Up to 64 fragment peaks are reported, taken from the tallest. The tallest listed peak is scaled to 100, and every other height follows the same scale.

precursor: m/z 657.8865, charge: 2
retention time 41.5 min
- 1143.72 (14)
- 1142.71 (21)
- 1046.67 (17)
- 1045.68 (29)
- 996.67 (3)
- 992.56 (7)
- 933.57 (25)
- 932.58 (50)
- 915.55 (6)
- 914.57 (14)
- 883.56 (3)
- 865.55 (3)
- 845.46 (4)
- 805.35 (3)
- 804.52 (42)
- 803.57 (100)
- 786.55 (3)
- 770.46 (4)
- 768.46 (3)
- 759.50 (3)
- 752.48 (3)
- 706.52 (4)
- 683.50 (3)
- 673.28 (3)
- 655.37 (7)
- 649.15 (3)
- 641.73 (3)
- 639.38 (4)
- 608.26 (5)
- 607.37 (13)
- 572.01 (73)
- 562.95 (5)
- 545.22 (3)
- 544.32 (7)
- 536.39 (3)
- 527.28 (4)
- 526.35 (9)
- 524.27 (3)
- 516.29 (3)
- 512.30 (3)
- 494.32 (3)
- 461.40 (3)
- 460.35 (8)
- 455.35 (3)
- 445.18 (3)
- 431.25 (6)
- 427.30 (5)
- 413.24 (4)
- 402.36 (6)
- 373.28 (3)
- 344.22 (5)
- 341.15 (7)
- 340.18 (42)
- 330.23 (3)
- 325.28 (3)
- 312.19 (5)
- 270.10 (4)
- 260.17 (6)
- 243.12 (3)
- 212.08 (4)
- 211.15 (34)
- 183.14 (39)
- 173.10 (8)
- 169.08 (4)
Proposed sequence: TAPLEPVFSILK (confidence 0.99)
Mods: none
Molecular formula: C63H103N13O17
Error: -0.8 ppm
Backbone bonds with an ion: 9 of 11
Measured neutral mass: 1313.758 Da
Peaks accounted for:
260.17 y2
373.28 y3
460.35 y4
607.37 y5
706.52 y6
803.57 y7
402.36 y7^2
932.58 y8
1045.68 y9
1142.71 y10
572.01 y10^2
173.10 b2
270.10 b3
512.30 b5
243.12 y2-NH3
786.55 y7-NH3
494.32 b5-H2O
914.57 y8-H2O or a9
461.40 y4 M+1
608.26 y5 M+1
804.52 y7 M+1
933.57 y8 M+1
1046.67 y9 M+1
1143.72 y10 M+1

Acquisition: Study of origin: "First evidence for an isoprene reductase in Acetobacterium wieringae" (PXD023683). Sample details: organism: enrichment culture (Acetobacterium wieringae and Comamonas sp.); material: cells; medium: H2/bicarbonate minimal medium; treatment: isoprene; time: 10 days. Protease: trypsin. The fragmentation method was HCD, and the measurements were made on Orbitrap Fusion Lumos. The fragment scans are low resolution (about ±0.5 m/z).